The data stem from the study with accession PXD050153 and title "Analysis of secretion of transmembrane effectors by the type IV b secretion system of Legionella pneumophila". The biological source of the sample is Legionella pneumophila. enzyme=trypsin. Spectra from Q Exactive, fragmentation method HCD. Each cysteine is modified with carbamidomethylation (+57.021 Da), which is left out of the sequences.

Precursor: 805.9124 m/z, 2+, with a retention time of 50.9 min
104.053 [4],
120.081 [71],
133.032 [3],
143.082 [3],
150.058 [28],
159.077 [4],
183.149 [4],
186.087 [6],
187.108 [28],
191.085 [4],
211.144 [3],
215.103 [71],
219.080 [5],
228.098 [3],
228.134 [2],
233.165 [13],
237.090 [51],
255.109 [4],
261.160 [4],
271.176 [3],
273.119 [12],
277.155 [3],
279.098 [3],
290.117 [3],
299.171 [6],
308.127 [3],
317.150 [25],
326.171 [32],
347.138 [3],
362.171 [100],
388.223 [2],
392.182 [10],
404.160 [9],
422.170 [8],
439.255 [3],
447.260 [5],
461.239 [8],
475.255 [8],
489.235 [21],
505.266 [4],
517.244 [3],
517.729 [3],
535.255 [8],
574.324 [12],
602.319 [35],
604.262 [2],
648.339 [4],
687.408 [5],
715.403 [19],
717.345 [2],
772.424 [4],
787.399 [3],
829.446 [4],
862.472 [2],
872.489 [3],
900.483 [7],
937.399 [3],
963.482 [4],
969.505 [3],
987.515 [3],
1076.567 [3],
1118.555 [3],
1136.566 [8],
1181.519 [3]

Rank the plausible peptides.
DVFIPLDYLIGGASM
ID confidence: 99%

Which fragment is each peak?
104.053 is imm. M; 120.081 is imm. F; 150.058 is y(1); 159.077 is AS internal; 183.149 is IP-CO internal; 186.087 is GGA internal; 187.108 is a(2); 211.144 is IP internal; 215.103 is b(2); 219.080 is y(2)-H2O; 228.134 is IGG internal; 233.165 is FI-CO internal; 237.090 is y(2); 261.160 is FI internal; 273.119 is GGAS internal; 277.155 is YL internal; 279.098 is DY internal; 290.117 is y(3)-H2O; 299.171 is IGGA internal; 308.127 is y(3); 326.171 is PLD internal; 347.138 is y(4)-H2O; 362.171 is b(3); 392.182 is LDY internal; 404.160 is y(5)-H2O; 422.170 is y(5); 439.255 is IPLD internal; 447.260 is a(4); 475.255 is b(4); 489.235 is PLDY internal; 505.266 is LDYL internal; 517.244 is y(6)-H2O; 535.255 is y(6); 602.319 is PLDYL internal; 648.339 is y(7); 715.403 is PLDYLI internal; 963.482 is b(8); 1076.567 is b(9); 1118.555 is y(11)-H2O; 1136.566 is y(11)

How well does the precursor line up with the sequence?
The error is +2.5 ppm relative to the theoretical m/z of 805.9104.